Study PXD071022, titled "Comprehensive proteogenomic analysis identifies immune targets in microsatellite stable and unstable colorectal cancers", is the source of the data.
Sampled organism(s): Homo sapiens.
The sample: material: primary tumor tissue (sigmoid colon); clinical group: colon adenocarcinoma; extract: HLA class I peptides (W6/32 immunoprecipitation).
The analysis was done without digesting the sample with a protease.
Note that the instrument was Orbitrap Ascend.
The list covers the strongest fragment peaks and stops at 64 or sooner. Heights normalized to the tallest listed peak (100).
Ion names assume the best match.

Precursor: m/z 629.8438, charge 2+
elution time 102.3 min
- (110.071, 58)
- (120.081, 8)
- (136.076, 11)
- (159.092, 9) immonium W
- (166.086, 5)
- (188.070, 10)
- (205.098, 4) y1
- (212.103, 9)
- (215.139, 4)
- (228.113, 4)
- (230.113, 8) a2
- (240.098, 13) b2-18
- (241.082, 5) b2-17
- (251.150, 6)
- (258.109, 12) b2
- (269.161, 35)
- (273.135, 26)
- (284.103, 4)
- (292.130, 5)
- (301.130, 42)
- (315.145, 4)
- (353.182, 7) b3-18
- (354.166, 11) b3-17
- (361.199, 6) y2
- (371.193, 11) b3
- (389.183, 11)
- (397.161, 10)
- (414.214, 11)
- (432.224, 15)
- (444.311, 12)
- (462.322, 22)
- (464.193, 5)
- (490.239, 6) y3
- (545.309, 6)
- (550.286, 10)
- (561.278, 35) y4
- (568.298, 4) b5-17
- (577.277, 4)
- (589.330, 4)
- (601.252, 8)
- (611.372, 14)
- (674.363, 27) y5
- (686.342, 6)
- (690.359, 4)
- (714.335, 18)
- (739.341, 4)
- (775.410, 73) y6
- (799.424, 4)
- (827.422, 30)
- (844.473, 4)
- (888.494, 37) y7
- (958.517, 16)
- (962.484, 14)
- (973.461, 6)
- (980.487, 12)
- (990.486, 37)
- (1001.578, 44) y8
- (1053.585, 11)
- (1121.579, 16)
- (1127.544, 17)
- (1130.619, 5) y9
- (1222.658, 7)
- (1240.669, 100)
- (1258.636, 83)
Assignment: QELLTIAERW, probability 0.99
Modified residues: none | Molecular formula: C57H91N15O17 | Precursor mass error: +1.0 ppm | Explained intensity: 30% | Backbone bonds with an ion: 9 of 9 | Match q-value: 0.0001 | Neutral mass: 1257.673 Da | Stretches of unproven order: none
Likely also present: HYNWLIYHL (2+, m/z 629.82): y2 269.161 | b2 301.130 | y3 432.224 | y4 545.309 | b4 601.252 | b5 714.335 | b6 827.422 | y6 844.473 | y7 958.517 | b7 990.486 | y8 1121.579 | b8 1127.544